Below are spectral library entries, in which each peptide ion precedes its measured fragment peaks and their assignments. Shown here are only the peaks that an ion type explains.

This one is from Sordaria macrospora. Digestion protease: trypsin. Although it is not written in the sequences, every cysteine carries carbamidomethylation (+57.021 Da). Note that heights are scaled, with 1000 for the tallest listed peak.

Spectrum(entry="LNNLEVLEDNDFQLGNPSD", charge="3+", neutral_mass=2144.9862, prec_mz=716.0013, mz=[157.097, 185.092, 200.139, 221.077, 228.134, 229.093, 230.077, 243.133, 276.134, 285.156, 300.119, 318.129, 325.151, 342.175, 345.103, 357.176, 413.211, 427.266, 455.259, 456.247, 471.220, 474.148, 567.273, 584.307, 666.345, 683.371, 779.427, 796.460, 1269.573], i=[138, 205, 43, 147, 190, 53, 71, 76, 67, 47, 147, 1000, 62, 247, 70, 61, 34, 57, 124, 48, 109, 65, 55, 161, 217, 240, 79, 47, 40], label=["int. PS-CO", "int. PS", "a2", "y2", "b2", "int. NN", "int. DN", "int. LE", "int. FQ", "int. LGN", "y3-H2O", "y3", "b3-NH3", "b3", "int. DND", "int. NLE", "int. QLGN", "a4", "b4", "int. NLEV", "int. NNLE", "int. EDND", "b5-NH3", "b5", "b6-NH3", "b6", "b7-NH3", "b7", "b11"])
Match confidence: near certain

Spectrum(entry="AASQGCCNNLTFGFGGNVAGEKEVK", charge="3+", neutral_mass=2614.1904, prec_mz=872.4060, mz=[198.087, 205.097, 216.097, 229.093, 230.113, 246.181, 340.162, 358.170, 375.225, 389.123, 503.320, 689.382, 760.420, 859.487, 963.344, 973.535, 1030.555, 1070.543, 1076.416, 1087.576, 1120.997, 1121.508, 1159.450, 1234.644, 1274.652, 1291.661, 1438.732, 1522.748, 1539.778, 1652.841, 2040.969, 2183.969, 2369.063, 2386.064], i=[74, 46, 276, 54, 101, 161, 87, 46, 61, 53, 184, 366, 616, 165, 125, 94, 165, 83, 139, 1000, 69, 114, 180, 342, 149, 989, 869, 72, 634, 135, 477, 57, 223, 89], label=["int. SQ-H2O", "int. FG", "int. SQ", "int. NN", "b3", "y2", "b4-H2O", "b4", "y3", "int. CNN", "y4", "y6", "y7", "y8", "b9", "y9", "y10", "y11-NH3", "b10", "y11", "b22²⁺", "b22²⁺ iso1", "b11-H2O", "y12", "y13-NH3", "y13", "y14", "y15-NH3", "y15", "y16", "y19", "y20-NH3", "y22-NH3", "y22"])
Match confidence: near certain